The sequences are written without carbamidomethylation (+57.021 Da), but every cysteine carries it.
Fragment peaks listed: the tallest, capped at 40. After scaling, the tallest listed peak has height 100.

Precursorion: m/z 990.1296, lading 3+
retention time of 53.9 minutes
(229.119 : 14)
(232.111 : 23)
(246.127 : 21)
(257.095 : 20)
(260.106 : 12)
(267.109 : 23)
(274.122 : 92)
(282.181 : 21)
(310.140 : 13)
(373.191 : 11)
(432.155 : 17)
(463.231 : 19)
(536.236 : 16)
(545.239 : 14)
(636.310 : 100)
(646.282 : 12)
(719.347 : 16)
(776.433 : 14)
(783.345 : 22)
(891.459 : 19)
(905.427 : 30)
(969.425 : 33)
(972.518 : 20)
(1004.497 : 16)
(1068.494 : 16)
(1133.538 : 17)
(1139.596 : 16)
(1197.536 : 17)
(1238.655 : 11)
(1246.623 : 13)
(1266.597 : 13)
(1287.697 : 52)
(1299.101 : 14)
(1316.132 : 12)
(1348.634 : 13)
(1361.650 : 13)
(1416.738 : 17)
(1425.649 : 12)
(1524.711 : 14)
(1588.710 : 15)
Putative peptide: ICVGDLGFTAAM[Oxidation]KYDIEVWM[Oxidation]PSYNR (prob. 0.90)
PTMs: oxidation on M12 and oxidation on M20 | Calculated monoisotopic mass: 2967.3605 Da | Share of listed intensity explained: 62% | Bonds covered: 10 of 24 | Protein's organism: Acetivibrio thermocellus | Measured neutral mass: 2967.367 Da
Fragment ions:
* 636.310 = y5
* 783.345 = y6
* 969.425 = y7
* 1068.494 = y8
* 1197.536 = y9
* 1425.649 = y11
* 1588.710 = y12
* 274.122 = b2
* 373.191 = b3
* 545.239 = b5
* 719.347 = y6-CH4SO
* 905.427 = y7-CH4SO
* 1004.497 = y8-CH4SO
* 1133.538 = y9-CH4SO
* 1246.623 = y10-CH4SO
* 1361.650 = y11-CH4SO
* 1524.711 = y12-CH4SO
* 246.127 = a2
* 229.119 = int. DL
* 232.111 = int. CV-CO
* 260.106 = int. CV
* 432.155 = int. CVGD

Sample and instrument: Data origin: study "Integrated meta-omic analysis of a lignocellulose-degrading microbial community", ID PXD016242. Sample details: organism: SEM1b microbial consortium (Ruminiclostridium thermocellum, Coprothermobacter proteolyticus, Methanothermobacter thermautotrophicus and others); material: cells from culture; medium: spruce cellulose medium; time: 23 h. The peptides come from proteins digested with trypsin. Measured on Q Exactive (HCD).